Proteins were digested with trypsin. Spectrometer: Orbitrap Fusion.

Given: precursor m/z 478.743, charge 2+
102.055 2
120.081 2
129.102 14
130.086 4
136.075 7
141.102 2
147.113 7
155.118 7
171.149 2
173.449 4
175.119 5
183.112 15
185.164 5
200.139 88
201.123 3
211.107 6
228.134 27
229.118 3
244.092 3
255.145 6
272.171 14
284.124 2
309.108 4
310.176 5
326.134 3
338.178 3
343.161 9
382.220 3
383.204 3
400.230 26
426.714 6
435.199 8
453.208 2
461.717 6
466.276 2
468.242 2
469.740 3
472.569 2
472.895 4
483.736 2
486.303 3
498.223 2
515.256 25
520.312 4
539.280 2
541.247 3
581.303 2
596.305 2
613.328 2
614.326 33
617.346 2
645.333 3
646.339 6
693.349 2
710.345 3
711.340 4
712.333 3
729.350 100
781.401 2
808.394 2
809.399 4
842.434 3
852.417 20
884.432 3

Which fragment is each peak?
175.119 → y1
200.139 → a2
201.123 → internal LD-CO
211.107 → b2-NH3
228.134 → b2
229.118 → internal LD
244.092 → internal DQ
255.145 → y2-NH3
272.171 → y2
326.134 → b3-NH3
343.161 → b3
382.220 → y3-H2O
383.204 → y3-NH3
400.230 → y3
469.740 → precursor-H2O++
515.256 → y4
614.326 → y5
711.340 → y6-H2O
729.350 → y6
842.434 → y7

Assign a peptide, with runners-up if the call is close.
NLDVDQPR [confident]

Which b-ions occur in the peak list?
b2 and b3.

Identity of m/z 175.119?
m/z 175.119 is assigned as y1, that is, the last residue (R), charge 1+.

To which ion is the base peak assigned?
The ion observed at m/z 729.350 is y6. It represents the last 6 residues (DVDQPR), charge 1+.

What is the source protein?
Glutamine--fructose-6-phosphate aminotransferase [isomerizing] (ABID13_001357, A0ABV2FUK7, Enterocloster citroniae), residues 592 to 599 (other genes whose proteins hold it: 2).